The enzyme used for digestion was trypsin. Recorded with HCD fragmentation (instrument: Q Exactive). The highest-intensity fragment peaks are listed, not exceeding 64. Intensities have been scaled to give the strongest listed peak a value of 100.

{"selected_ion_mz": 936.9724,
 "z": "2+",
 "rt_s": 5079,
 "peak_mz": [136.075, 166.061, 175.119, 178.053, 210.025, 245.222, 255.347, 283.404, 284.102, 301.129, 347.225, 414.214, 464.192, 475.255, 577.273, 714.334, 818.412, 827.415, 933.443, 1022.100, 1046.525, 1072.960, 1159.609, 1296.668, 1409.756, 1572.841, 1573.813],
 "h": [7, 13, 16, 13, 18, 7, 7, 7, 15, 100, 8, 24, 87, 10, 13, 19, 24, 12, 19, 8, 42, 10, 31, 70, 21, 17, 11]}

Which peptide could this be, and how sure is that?
YHYIHILDNNTNVTR
Est. probability: 99%

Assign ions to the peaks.
301.129 (b2); 464.192 (b3); 1296.668 (y11); 1046.525 (y9); 1159.609 (y10); 414.214 (int(HYI)); 818.412 (y7); 1409.756 (y12); 714.334 (b5); 933.443 (y8); 175.119 (y1); 577.273 (b4); 827.415 (b6); 136.075 (imm. Y)

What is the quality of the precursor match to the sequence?
Error in ppm: +1.3 (calculated m/z 936.9712).